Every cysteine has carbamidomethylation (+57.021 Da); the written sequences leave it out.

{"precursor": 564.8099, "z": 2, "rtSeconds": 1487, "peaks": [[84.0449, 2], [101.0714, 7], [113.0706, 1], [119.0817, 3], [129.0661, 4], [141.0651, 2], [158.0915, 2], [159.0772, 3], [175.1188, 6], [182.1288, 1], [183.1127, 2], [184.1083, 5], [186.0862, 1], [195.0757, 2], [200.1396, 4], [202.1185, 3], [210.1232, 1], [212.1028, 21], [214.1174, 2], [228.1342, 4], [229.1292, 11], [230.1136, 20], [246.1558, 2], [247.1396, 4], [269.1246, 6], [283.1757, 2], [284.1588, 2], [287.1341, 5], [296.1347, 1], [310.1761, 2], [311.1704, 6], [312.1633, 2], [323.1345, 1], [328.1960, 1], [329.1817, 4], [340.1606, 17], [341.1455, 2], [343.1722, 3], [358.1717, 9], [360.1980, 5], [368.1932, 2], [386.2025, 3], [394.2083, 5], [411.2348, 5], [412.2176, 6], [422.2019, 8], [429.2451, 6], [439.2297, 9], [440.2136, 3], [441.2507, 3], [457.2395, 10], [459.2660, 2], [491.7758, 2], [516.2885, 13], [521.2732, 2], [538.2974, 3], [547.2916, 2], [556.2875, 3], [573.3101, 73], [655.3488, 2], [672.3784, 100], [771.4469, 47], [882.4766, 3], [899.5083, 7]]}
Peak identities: y(1) +R 175.1188; y(2) +A 246.1558; y(3) +N 360.1980; y(4) +V 459.2660; y(5) +G 516.2885; y(6) +G 573.3101; y(7) +V 672.3784; y(8) +V 771.4469; y(9) +Q 899.5083; b(2) +AG 129.0661; b(3) +T 230.1136; b(4) +Q 358.1717; b(5) +V 457.2395; y(1)-NH3 158.0915; y(2)-NH3 229.1292; y(3)-NH3 343.1722; y(7)-NH3 655.3488; y(9)-NH3 882.4766; y(10)-H2O 2+ 491.7758; b(3)-H2O 212.1028; b(4)-H2O 340.1606; b(4)-NH3 341.1455; b(5)-H2O 439.2297; b(5)-NH3 440.2136; b(6)-H2O 538.2974; a(2) 101.0714; a(3) 202.1185; a(5) 429.2451; internal GT-H2O 141.0651; internal GT 159.0772; internal NA 186.0862; internal QV-CO 200.1396; internal VN 214.1174; internal QV 228.1342; internal GTQ-H2O 269.1246; internal GTQ 287.1341; internal TQV-H2O 311.1704; internal TQV 329.1817; internal GTQV 386.2025; imm(Q-NH3) 84.0449
Candidate peptides: {"AGTQVVGGVNAR": "near certain, 99%"}
Precursor error: +0.5 ppm
Matched intensity: 86%
Cleavages seen: 10 of 11
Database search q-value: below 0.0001
Neutral mass: 1127.605 Da

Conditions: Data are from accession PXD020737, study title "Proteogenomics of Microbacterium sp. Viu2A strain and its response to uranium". The analysed material came from Microbacterium sp. Conditions of this sample: strain: Viu2A. Enzyme: trypsin. Data acquired on Q Exactive HF.